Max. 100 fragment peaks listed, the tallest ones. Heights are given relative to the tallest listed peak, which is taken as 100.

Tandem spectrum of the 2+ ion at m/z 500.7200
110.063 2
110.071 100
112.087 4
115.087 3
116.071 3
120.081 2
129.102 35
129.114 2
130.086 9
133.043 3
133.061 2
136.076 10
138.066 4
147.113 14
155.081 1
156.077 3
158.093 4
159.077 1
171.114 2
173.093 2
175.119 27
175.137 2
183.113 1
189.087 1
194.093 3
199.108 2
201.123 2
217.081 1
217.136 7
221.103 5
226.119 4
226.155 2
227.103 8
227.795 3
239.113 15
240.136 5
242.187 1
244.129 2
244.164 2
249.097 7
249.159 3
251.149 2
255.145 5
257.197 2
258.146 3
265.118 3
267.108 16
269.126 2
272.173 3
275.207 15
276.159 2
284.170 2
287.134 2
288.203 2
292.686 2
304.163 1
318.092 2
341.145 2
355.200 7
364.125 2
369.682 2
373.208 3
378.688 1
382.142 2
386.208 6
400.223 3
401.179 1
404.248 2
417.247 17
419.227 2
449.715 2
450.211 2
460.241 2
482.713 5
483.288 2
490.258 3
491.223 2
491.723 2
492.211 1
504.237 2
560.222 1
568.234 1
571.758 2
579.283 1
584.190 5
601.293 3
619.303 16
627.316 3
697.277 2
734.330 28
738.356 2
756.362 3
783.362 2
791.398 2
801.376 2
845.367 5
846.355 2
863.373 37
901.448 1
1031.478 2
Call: HEDSDLER
ID confidence: very strong
PTMs: none; Monoisotopic mass: 999.4258 Da; Error: -0.3 ppm; Explained intensity: 53%; Cleavages seen: 6 of 7; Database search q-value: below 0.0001; From protein: Sorting nexin-24 (Snx24, Q9CRB0); Protein positions: 10-17; Organism: Mus musculus
Annotation: 110.07 [immonium H], 112.09 [immonium R-NH3], 129.11 [immonium R], 158.09 [y1-NH3], 175.12 [y1], 239.11 [a2], 249.10 [b2-H2O], 267.11 [b2], 287.13 [y2-NH3], 304.16 [y2], 318.09 [internal DSD], 364.13 [b3-H2O], 417.25 [y3], 492.21 [p-NH3²⁺], 584.19 [b5], 601.29 [y5-H2O], 619.30 [y5], 697.28 [b6], 734.33 [y6], 845.37 [y7-H2O], 863.37 [y7]

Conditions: This sample is of Mus musculus origin. The study asks how changes in global protein synthesis rates alter protein degradation and dilution rates in mammalian cells. It combines live-cell imaging and modelling with label-free proteomics of mouse fibroblasts (NIH/3T3) and mouse embryonic stem cells (CGR8) treated with cycloheximide or DMSO vehicle. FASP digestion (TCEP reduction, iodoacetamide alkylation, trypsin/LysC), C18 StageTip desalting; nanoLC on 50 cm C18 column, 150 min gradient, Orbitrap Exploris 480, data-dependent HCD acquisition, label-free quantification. The peptides result from digestion with trypsin. The instrument was Orbitrap Exploris 480, and the fragmentation method was HCD.